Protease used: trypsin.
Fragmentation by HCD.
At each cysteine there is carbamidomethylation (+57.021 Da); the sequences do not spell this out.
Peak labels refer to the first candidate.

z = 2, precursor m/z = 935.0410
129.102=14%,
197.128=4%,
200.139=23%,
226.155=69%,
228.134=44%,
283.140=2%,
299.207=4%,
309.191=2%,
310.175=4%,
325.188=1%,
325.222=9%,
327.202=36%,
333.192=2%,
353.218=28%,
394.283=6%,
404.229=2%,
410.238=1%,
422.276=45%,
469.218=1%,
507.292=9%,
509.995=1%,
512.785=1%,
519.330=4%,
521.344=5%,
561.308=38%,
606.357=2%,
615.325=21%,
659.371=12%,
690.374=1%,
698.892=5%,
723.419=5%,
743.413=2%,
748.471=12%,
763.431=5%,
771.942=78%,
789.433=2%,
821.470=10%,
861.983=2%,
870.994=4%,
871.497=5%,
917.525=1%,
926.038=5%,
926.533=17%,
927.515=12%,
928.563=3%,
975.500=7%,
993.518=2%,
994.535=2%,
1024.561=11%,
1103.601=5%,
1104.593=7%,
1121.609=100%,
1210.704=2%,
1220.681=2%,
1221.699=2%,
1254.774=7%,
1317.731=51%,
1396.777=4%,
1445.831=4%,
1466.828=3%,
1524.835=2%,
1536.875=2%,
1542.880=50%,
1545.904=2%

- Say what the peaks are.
  1121.609 -> y10, 771.942 -> y14++, 226.155 -> PK internal, 1317.731 -> y12, 1542.880 -> y14, 422.276 -> VPKP internal, 228.134 -> b2, 561.308 -> y10++, 327.202 -> b3, 200.139 -> a2, 615.325 -> y5, 926.533 -> precursor-NH3++, 129.102 -> y1-H2O, 659.371 -> y12++, 748.471 -> b7, 927.515 -> y8, 1024.561 -> y9, 821.470 -> y15++, 325.222 -> VPK internal, 507.292 -> PPPSK internal, 1104.593 -> y10-NH3, 1103.601 -> y10-H2O, 763.431 -> y14-NH3++, 926.038 -> precursor-H2O++, 723.419 -> y13++, 197.128 -> VP internal, 1445.831 -> y13, 310.175 -> b3-NH3, 299.207 -> a3, 519.330 -> PKPVP internal, 333.192 -> y2, 1220.681 -> y11, 309.191 -> b3-H2O, 404.229 -> y3, 1536.875 -> b15, 743.413 -> y6, 283.140 -> PNA internal, 861.983 -> b16++, 410.238 -> PPSK internal, 469.218 -> PNAW internal, 512.785 -> y9++

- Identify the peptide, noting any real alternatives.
  NLVPKPVPPPSKPNAWK (prob. 99%)

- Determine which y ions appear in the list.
  y2, y3, y5, y6, y8, y9, y10, y11, y12, y13, y14 and y15.